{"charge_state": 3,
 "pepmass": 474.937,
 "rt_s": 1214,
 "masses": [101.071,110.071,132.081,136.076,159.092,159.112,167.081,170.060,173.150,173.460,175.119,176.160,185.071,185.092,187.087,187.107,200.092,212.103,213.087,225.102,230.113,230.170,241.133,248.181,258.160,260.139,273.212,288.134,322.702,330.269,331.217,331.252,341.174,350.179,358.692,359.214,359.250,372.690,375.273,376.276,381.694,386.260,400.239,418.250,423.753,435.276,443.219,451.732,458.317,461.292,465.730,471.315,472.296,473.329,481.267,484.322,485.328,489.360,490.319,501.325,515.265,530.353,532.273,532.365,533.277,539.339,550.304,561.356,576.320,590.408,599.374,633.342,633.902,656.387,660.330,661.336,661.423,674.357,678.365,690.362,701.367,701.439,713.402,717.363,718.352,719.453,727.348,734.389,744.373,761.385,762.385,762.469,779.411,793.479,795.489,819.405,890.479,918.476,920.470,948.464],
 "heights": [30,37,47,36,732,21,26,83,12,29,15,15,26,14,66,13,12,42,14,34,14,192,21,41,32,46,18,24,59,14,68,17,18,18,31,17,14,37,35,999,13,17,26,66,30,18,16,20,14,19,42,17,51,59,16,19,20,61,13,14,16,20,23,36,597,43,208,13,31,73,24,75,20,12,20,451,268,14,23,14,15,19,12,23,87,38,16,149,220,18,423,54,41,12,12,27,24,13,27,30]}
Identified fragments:
101.071 imm. Q
159.092 imm. W
212.103 internal QT-H2O
230.113 internal QT
230.170 tag ion
260.139 internal TW-CO
288.134 internal TW
322.702 y3-NH3^2+
331.217 b1
359.250 y1-NH3
376.276 y1
400.239 b2-H2O
418.250 b2
458.317 y2-NH3
515.265 b3-H2O
533.277 b3
633.342 a4
661.336 b4
661.423 y3
734.389 a5
744.373 b5-H2O
762.385 b5
762.469 y4
920.470 a6
948.464 b6
Best candidate: (tmt)-TSDQTWVK(tmt) - 99%
Mods: a TMT 6/10/11-plex tag on the N-terminus and a TMT 6/10/11-plex tag on K8; Chemical formula: C58[13C]8H105N13[15N]2O19; Theoretical neutral mass: 1421.7920 Da; Matched intensity: 68%; Backbone bonds with an ion: 7 of 7; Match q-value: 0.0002; Neutral mass: 1421.789 Da; Order taken from the database: none

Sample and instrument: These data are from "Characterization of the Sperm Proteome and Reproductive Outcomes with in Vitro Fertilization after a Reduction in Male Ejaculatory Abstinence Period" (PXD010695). The sample was obtained from Homo sapiens. Sample conditions: material: sperm from semen; clinical group: normal. The digest was prepared with trypsin. The instrument was Orbitrap Fusion, and the fragmentation method was HCD.